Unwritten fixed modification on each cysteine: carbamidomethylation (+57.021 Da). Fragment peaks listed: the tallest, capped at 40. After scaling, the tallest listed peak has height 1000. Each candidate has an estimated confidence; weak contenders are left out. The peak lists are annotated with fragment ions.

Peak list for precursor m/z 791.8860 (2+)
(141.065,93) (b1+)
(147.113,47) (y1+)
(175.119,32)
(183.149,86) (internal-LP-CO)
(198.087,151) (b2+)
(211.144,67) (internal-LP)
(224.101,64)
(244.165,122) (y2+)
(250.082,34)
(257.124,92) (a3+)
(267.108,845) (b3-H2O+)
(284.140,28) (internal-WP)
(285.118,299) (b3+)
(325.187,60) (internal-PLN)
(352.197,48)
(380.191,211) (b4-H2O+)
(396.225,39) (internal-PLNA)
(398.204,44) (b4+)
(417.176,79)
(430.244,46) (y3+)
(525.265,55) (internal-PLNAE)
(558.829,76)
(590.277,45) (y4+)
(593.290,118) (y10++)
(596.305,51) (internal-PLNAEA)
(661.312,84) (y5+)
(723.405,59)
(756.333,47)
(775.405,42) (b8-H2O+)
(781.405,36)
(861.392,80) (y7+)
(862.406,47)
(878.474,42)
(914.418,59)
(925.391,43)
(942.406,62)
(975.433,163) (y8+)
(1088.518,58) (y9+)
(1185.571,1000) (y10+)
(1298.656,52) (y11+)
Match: [+43.0058]-PGSLPLNAEACWPK
Est. probability: 99%
Formula: C70H107N19O21S
Precursor error: -2.2 ppm
Cleavages seen: 12 of 13
Source protein: Hydroxymethylglutaryl-CoA synthase, cytoplasmic (HMGCS1, Q01581)
Observed mass: 1581.757 Da
Stretches of unproven order: A8-E9

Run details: The specimen is from Homo sapiens. Digestion was done with trypsin. Method used for fragmentation: HCD.